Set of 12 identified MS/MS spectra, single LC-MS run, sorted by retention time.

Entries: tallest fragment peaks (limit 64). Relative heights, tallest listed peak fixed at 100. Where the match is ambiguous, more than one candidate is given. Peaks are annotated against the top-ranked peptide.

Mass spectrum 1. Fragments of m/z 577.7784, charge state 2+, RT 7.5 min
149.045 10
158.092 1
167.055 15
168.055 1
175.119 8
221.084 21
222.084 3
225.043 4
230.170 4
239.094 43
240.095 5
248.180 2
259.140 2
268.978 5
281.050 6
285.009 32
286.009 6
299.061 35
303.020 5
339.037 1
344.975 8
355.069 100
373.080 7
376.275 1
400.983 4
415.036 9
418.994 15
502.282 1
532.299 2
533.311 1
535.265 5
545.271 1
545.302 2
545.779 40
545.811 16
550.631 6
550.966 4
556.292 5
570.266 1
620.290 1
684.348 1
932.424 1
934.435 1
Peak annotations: [(175.119, "y1 +R"), (535.265, "y4 +QMT"), (620.290, "b4"), (158.092, "y1-17"), (259.140, "y2-17"), (556.292, "b4-64"), (684.348, "b5-64"), (545.779, "p-64^2"), (230.170, "cleaved tag")]
Best hit: [+229.1629]-GAM[+15.9949]DQMTR (probable, 90%)
Mods: a TMT 6/10/11-plex tag on the N-terminus and oxidation on M3; Explained intensity: 15%; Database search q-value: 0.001

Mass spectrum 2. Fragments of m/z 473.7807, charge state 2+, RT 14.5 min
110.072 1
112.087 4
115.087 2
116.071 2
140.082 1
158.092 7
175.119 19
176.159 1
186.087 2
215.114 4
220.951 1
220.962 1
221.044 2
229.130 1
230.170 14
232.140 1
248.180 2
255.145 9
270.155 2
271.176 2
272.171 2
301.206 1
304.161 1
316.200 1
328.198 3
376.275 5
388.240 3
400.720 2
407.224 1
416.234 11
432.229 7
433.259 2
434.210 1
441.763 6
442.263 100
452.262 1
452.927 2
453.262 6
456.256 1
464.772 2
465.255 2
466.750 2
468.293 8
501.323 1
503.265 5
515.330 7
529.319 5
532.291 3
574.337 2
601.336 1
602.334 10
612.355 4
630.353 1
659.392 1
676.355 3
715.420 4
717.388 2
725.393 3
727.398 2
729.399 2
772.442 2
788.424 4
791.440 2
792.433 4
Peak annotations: [(175.119, "y1 +R"), (232.140, "y2 +G"), (515.330, "y5 +AVI"), (630.353, "y6 +D"), (432.229, "b2 +[+229.1629]-SD"), (503.265, "b3 +A"), (602.334, "b4 +V"), (715.420, "b5 +I"), (772.442, "b6 +G"), (158.092, "y1-17"), (215.114, "y2-17"), (328.198, "y3-17"), (574.337, "a4"), (464.772, "p-18^2"), (112.087, "imm(R-17)"), (230.170, "cleaved tag")]
Best hit: [+229.1629]-SDAVIGR (secure, 99%)
Mods: a TMT 6/10/11-plex tag on the N-terminus; Explained intensity: 28%; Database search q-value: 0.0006

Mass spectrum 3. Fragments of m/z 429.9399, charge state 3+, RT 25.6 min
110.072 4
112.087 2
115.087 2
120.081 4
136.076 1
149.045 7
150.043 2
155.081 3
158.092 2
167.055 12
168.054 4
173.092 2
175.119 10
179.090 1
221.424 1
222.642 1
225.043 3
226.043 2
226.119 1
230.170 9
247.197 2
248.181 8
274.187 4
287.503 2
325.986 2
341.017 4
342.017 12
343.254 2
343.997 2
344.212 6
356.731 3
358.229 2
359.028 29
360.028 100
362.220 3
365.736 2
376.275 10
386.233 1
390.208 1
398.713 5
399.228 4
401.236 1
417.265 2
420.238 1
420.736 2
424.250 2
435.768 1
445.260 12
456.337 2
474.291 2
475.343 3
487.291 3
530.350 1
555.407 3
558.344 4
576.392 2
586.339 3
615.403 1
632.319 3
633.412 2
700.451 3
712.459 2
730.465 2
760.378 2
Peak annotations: [(376.275, "y1 +K[+229.1629]"), (475.343, "y2 +V"), (576.392, "y3 +T"), (633.412, "y4 +G"), (730.465, "y5 +P"), (365.736, "y5^2"), (344.212, "b1 +[+229.1629]-N"), (445.260, "b2 +T"), (558.344, "b3 +I"), (615.403, "y4-18"), (712.459, "y5-18"), (356.731, "y5-18^2"), (417.265, "a2"), (530.350, "a3"), (230.170, "cleaved tag")]
Best hit: [+229.1629]-NTIPGTVK[+229.1629] (secure, 99%)
Mods: a TMT 6/10/11-plex tag on the N-terminus and a TMT 6/10/11-plex tag on K8; Explained intensity: 18%; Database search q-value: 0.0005

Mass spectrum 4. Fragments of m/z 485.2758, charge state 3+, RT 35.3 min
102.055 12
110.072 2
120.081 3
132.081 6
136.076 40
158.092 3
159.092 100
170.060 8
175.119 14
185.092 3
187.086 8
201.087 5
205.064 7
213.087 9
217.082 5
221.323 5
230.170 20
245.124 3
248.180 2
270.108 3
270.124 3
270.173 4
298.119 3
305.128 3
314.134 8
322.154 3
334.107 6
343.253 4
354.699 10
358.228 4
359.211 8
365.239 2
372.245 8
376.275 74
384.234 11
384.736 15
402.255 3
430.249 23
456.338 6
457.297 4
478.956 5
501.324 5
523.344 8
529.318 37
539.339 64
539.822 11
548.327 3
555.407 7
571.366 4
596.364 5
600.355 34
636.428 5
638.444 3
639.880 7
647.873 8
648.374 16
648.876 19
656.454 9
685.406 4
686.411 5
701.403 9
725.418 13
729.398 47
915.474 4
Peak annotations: [(376.275, "y1 +K[+229.1629]"), (539.339, "y2 +Y"), (270.173, "y2^2"), (725.418, "y3 +W"), (359.211, "b1 +[+229.1629]-E"), (430.249, "b2 +A"), (529.318, "b3 +V"), (600.355, "b4 +A"), (729.398, "b5 +E"), (915.474, "b6 +W"), (354.699, "y3-17^2"), (402.255, "a2"), (501.324, "a3"), (701.403, "a5"), (201.087, "internal AE"), (102.055, "imm(E)"), (136.076, "imm(Y)"), (159.092, "imm(W)"), (230.170, "cleaved tag")]
Best hit: [+229.1629]-EAVAEWYK[+229.1629] (secure, 99%)
Mods: a TMT 6/10/11-plex tag on the N-terminus and a TMT 6/10/11-plex tag on K8; Explained intensity: 65%; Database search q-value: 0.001

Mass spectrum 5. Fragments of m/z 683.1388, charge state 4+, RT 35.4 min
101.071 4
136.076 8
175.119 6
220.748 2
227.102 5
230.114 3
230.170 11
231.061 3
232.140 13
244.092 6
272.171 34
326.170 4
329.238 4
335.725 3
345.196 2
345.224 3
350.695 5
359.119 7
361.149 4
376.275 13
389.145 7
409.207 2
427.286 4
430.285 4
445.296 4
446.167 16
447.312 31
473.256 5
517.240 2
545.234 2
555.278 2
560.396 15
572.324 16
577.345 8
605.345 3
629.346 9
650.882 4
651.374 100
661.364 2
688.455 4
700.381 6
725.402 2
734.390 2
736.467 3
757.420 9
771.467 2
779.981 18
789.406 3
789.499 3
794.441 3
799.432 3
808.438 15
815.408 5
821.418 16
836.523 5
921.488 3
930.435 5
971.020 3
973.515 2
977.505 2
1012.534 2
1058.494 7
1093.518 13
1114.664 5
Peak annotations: [(376.275, "y1 +K[+229.1629]"), (447.312, "y2 +A"), (560.396, "y3 +L"), (688.455, "y4 +Q"), (789.499, "y5 +T"), (1114.664, "y8 +PEV"), (736.467, "y9^2 +K[+229.1629]"), (779.981, "y10^2 +S"), (836.523, "y11^2 +I"), (473.256, "b3 +[+229.1629]-GDA"), (572.324, "b4 +V"), (629.346, "b5 +G"), (700.381, "b6 +A"), (815.408, "b7 +D"), (930.435, "b8 +D"), (1058.494, "b9 +Q"), (808.438, "b12^2 +ISK[+229.1629]"), (921.488, "b14^2 +PE"), (971.020, "b15^2 +V"), (430.285, "y2-17"), (771.467, "y10-17^2"), (799.432, "b12-18^2"), (1012.534, "b16-18^2"), (244.092, "internal GAD"), (326.170, "internal PEV"), (359.119, "internal DDQ"), (555.278, "internal PEVTQ"), (101.071, "imm(Q)"), (230.170, "cleaved tag")]
Best hit: [+229.1629]-GDAVGADDQISK[+229.1629]PEVTQLAK[+229.1629] (secure, 99%)
Mods: a TMT 6/10/11-plex tag on the N-terminus, a TMT 6/10/11-plex tag on K12 and a TMT 6/10/11-plex tag on K20; Explained intensity: 42%; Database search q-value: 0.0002

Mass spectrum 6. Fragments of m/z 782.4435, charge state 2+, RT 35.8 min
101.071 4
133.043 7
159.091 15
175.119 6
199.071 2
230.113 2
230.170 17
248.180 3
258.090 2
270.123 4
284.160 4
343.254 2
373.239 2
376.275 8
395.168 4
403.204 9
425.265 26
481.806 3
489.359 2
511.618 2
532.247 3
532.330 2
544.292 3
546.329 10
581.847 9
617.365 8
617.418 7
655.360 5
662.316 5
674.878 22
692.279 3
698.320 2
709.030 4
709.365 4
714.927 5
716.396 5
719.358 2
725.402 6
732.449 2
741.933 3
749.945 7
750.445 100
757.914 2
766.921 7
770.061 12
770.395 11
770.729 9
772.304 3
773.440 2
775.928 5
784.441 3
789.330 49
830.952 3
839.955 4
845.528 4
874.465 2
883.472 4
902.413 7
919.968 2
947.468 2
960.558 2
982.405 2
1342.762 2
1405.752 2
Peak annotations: [(376.275, "y1 +K[+229.1629]"), (489.359, "y2 +L"), (617.418, "y3 +Q"), (732.449, "y4 +D"), (845.528, "y5 +I"), (960.558, "y6 +D"), (719.358, "b4"), (947.468, "b6 +ID"), (655.360, "b4-64"), (883.472, "b6-64"), (750.445, "p-64^2"), (773.440, "p-18^2"), (101.071, "imm(Q)"), (230.170, "cleaved tag")]
Best hit: [+229.1629]-M[+15.9949]NIDIDQLK[+229.1629] (probable, 90%)
Mods: a TMT 6/10/11-plex tag on the N-terminus, oxidation on M1 and a TMT 6/10/11-plex tag on K9; Explained intensity: 34%; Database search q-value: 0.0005

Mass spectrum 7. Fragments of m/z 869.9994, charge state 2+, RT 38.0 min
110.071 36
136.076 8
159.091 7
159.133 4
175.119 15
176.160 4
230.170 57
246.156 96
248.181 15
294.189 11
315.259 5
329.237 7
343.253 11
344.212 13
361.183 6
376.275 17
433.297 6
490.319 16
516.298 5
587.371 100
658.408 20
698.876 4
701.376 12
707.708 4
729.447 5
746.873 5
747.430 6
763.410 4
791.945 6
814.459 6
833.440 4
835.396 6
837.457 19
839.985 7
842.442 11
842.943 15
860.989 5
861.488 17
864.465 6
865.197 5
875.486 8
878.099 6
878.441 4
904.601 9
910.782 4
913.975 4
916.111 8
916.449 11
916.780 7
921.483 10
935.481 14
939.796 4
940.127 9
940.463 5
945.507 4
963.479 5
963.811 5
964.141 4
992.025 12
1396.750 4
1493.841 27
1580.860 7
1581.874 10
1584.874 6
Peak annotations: [(175.119, "y1 +R"), (246.156, "y2 +A"), (361.183, "y3 +D"), (835.396, "y7"), (1396.750, "y10 +FGK[+229.1629]"), (698.876, "y10^2"), (343.253, "b1 +[+229.1629]-L"), (490.319, "b2 +F"), (904.601, "b4 +GK[+229.1629]"), (1493.841, "b9"), (747.430, "b9^2"), (315.259, "a1"), (860.989, "p-18^2"), (861.488, "p-17^2"), (230.170, "cleaved tag")]
Best hit: [+229.1629]-LFGK[+229.1629]PFTEDAR (secure, 99%)
Mods: a TMT 6/10/11-plex tag on the N-terminus and a TMT 6/10/11-plex tag on K4; Explained intensity: 36%; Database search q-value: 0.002

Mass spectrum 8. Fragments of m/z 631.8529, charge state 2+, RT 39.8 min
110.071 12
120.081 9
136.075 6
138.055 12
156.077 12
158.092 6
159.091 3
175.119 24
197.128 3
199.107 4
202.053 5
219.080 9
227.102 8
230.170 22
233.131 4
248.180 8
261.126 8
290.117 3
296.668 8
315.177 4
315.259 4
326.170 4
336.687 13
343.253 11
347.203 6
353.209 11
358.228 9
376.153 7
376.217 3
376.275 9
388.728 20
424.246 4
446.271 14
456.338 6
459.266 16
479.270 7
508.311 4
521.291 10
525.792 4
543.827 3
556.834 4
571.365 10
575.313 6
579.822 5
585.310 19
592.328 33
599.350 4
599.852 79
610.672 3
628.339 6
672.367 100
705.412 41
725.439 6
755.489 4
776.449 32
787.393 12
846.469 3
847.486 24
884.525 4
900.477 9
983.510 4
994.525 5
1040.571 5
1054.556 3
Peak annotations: [(175.119, "y1 +R"), (343.253, "b1 +[+229.1629]-L"), (456.338, "b2 +L"), (571.365, "b3 +D"), (755.489, "b5 +AI"), (884.525, "b6 +E"), (158.092, "y1-17"), (315.177, "y3-64"), (628.339, "y6-64"), (315.259, "a1"), (599.852, "p-64^2"), (230.170, "cleaved tag")]
Best hit: [+229.1629]-LLDAIEM[+15.9949]GR (probable, 90%)
Mods: a TMT 6/10/11-plex tag on the N-terminus and oxidation on M7; Explained intensity: 24%; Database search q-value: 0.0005
Likely co-fragmented peptide: [+229.1629]-QYALAAM[+15.9949]LDPEVTAR (3+), giving y3 347.203, y4 446.271, b2 521.291, y5 575.313, b3 592.328, y6 672.367, b4 705.412, b5 776.449, y7 787.393, b6 847.486, y8 900.477, b7 994.525

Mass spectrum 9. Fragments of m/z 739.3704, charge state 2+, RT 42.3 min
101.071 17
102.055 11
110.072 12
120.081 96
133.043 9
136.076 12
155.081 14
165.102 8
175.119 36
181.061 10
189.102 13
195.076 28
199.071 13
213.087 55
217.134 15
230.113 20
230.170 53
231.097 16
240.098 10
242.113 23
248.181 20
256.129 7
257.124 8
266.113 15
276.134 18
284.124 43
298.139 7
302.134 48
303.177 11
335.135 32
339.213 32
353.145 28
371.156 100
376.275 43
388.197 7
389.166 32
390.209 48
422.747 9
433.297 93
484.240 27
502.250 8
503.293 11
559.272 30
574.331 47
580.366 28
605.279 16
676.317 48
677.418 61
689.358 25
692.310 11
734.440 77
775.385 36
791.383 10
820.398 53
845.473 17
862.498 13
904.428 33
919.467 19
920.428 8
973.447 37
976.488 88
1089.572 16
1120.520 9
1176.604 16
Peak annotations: [(175.119, "y1 +R"), (303.177, "y2 +Q"), (390.209, "y3 +S"), (503.293, "y4 +I"), (574.331, "y5 +A"), (689.358, "y6 +D"), (820.398, "y7 +M"), (919.467, "y8 +V"), (976.488, "y9 +G"), (1089.572, "y10 +L"), (1176.604, "y11 +S"), (231.097, "b2 +[+42.0106]-ST"), (302.134, "b3 +A"), (389.166, "b4 +S"), (502.250, "b5 +L"), (559.272, "b6 +G"), (213.087, "b2-18"), (284.124, "b3-18"), (371.156, "b4-18"), (484.240, "b5-18"), (102.055, "a1"), (101.071, "imm(Q)")]
Best hit: [+42.0106]-STASLGVMDAISQR (secure, 99%)
Mods: acetylation on the N-terminus; Explained intensity: 42%; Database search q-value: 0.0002
Likely co-fragmented peptide: [+229.1629]-DM[+15.9949]EAVEC[+57.0215]FQQGPFGK[+229.1629] (3+), giving y1 376.275, y2 433.297, y3 580.366, y4 677.418, b4 692.310, y5 734.440, b5 791.383, y6 862.498, b6 920.428

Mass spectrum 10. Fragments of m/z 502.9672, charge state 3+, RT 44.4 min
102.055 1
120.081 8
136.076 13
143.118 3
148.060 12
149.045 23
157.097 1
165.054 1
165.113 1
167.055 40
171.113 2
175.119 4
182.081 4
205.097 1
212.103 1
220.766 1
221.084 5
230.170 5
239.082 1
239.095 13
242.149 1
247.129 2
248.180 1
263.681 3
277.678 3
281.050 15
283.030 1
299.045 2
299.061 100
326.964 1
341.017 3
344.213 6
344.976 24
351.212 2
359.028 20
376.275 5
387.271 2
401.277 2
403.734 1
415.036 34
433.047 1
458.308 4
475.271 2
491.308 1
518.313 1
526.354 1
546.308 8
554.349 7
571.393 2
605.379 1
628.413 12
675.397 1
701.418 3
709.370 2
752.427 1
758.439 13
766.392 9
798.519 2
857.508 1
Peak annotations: [(175.119, "y1 +R"), (387.271, "y3 +LV"), (458.308, "y4 +A"), (571.393, "y5 +L"), (628.413, "y6 +G"), (798.519, "y8 +GI"), (475.271, "b3 +[+229.1629]-GST"), (546.308, "b4 +A"), (709.370, "b5 +Y"), (766.392, "b6 +G"), (518.313, "a4"), (136.076, "imm(Y)"), (230.170, "cleaved tag")]
Best hit: [+229.1629]-GSTAYGIGLALVR (probable, 90%)
Mods: a TMT 6/10/11-plex tag on the N-terminus; Explained intensity: 15%; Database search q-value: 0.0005

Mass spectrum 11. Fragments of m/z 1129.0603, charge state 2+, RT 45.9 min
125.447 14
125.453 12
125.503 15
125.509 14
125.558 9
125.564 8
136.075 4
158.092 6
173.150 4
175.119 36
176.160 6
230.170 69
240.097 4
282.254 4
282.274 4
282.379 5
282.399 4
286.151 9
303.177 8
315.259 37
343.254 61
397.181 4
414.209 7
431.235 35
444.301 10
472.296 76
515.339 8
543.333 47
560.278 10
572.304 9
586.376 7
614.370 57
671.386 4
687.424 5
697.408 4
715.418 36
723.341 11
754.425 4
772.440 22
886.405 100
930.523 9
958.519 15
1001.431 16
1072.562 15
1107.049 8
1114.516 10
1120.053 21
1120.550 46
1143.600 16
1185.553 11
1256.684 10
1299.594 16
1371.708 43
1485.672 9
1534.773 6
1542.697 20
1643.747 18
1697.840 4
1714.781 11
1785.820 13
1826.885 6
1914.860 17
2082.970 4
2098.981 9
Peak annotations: [(175.119, "y1 +R"), (303.177, "y2 +Q"), (431.235, "y3 +Q"), (560.278, "y4 +E"), (723.341, "y5 +Y"), (886.405, "y6 +Y"), (1001.431, "y7 +D"), (1114.516, "y8 +L"), (1185.553, "y9 +A"), (1299.594, "y10 +N"), (1485.672, "y11 +W"), (1542.697, "y12 +G"), (1643.747, "y13 +T"), (1714.781, "y14 +A"), (1785.820, "y15 +A"), (1914.860, "y16 +E"), (343.254, "b1 +[+229.1629]-I"), (472.296, "b2 +E"), (543.333, "b3 +A"), (614.370, "b4 +A"), (715.418, "b5 +T"), (772.440, "b6 +G"), (958.519, "b7 +W"), (1072.562, "b8 +N"), (1143.600, "b9 +A"), (1256.684, "b10 +L"), (1371.708, "b11 +D"), (1534.773, "b12 +Y"), (1697.840, "b13 +Y"), (1826.885, "b14 +E"), (158.092, "y1-17"), (286.151, "y2-17"), (414.209, "y3-17"), (697.408, "b5-18"), (754.425, "b6-18"), (315.259, "a1"), (444.301, "a2"), (515.339, "a3"), (586.376, "a4"), (687.424, "a5"), (930.523, "a7"), (1120.053, "p-18^2"), (1120.550, "p-17^2"), (136.075, "imm(Y)"), (230.170, "cleaved tag")]
Best hit: [+229.1629]-IEAATGWNALDYYEQQR (secure, 99%)
Mods: a TMT 6/10/11-plex tag on the N-terminus; Explained intensity: 88%; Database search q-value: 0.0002

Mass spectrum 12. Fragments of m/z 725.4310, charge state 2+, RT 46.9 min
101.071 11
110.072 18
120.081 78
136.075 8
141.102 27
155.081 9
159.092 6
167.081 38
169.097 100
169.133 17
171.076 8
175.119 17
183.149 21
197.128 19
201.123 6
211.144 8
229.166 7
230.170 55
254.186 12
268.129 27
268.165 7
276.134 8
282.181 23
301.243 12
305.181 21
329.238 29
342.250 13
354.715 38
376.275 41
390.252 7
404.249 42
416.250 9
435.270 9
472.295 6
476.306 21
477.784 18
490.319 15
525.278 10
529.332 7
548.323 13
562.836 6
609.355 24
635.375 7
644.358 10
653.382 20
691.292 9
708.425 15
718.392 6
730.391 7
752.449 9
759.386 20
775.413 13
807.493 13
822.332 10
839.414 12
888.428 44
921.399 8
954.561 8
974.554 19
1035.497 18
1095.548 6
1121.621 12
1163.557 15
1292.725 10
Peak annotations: [(376.275, "y1 +K[+229.1629]"), (635.375, "y3 +MQ"), (974.554, "y6 +PLE"), (1121.621, "y7 +F"), (329.238, "b1 +[+229.1629]-V"), (476.306, "b2 +F"), (301.243, "a1"), (101.071, "imm(Q)"), (120.081, "imm(F)"), (230.170, "cleaved tag")]
Best hit: [+229.1629]-VFPLEMQK[+229.1629] (probable, 95%)
Mods: a TMT 6/10/11-plex tag on the N-terminus and a TMT 6/10/11-plex tag on K8; Explained intensity: 24%; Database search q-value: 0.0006

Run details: The sample was taken from Oceanidesulfovibrio marinus. Experimental condition: run type: fraction series; strain: CS1; material: cells. Peptides were generated by digestion with trypsin. Tandem mass spectra were obtained on Q Exactive Plus by means of HCD fragmentation.